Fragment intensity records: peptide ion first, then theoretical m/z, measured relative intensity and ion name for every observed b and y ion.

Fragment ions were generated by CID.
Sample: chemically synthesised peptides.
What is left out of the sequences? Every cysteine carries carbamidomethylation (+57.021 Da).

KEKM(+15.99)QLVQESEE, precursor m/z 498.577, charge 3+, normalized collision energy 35
148.060	7	y1+
277.103	3	y2+
364.135	2	y3+
437.247	4	b7++
565.797	12	b9++
609.313	28	b10++
621.236	1	y5+
673.835	100	b11++

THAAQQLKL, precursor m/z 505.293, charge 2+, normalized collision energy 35
239.114	55	b2+
260.197	17	y2+
310.151	21	b3+
319.156	2	b6++
373.281	5	y3+
375.698	3	b7++
381.188	6	b4+
439.746	12	b8++
454.769	27	y8++
509.247	2	b5+
629.398	6	y5+
637.305	16	b6+
700.435	26	y6+
750.389	71	b7+
771.472	100	y7+
878.484	2	b8+

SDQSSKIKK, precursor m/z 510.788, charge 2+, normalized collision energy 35
147.113	8	y1+
203.066	11	b2+
275.208	14	y2+
331.125	9	b3+
373.688	2	b7++
388.292	12	y3+
409.758	100	y7++
418.157	8	b4+
437.735	5	b8++
467.272	22	y8++
505.189	6	b5+
516.387	3	y4+
603.419	20	y5+
633.284	16	b6+
690.451	47	y6+
746.368	61	b7+
818.509	11	y7+
874.463	69	b8+

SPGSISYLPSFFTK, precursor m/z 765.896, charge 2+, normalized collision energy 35
242.114	3	b3+
248.160	2	y2+
329.146	6	b4+
395.229	7	y3+
442.230	12	b5+
529.262	5	b6+
542.297	4	y4+
629.329	5	y5+
645.342	1	y11++
673.853	4	y12++
692.325	7	b7+
722.380	13	y13++
726.382	100	y6+
805.409	20	b8+
839.466	40	y7+
902.462	2	b9+
989.494	2	b10+
1002.529	38	y8+
1089.562	88	y9+
1136.562	5	b11+
1202.646	20	y10+
1283.631	6	b12+
1289.678	7	y11+
1346.699	8	y12+
1384.678	4	b13+

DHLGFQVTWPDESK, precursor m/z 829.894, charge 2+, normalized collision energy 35
234.145	1	y2+
253.093	15	b2+
363.187	6	y3+
366.177	19	b3+
423.199	6	b4+
478.214	4	y4+
542.764	6	b9++
545.264	1	y9++
570.267	15	b5+
575.267	100	y5+
698.326	18	b6+
703.851	4	y12++
761.346	37	y6+
772.381	32	y13++
797.394	33	b7+
862.394	39	y7+
898.442	20	b8+
961.463	25	y8+
1084.521	58	b9+
1089.521	22	y9+
1181.574	1	b10+
1236.589	16	y10+
1293.611	67	y11+
1296.601	9	b11+
1406.695	41	y12+
1425.643	12	b12+
1512.675	3	b13+

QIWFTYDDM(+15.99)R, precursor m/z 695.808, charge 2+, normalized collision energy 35
242.150	11	b2+
322.154	18	y2+
428.229	11	b3+
437.181	11	y3+
482.197	3	y7++
552.208	50	y4+
575.298	50	b4+
631.779	5	y9++
676.345	10	b5+
715.272	68	y5+
816.319	100	y6+
839.409	3	b6+
954.436	4	b7+
963.388	62	y7+
1069.463	8	b8+
1149.467	79	y8+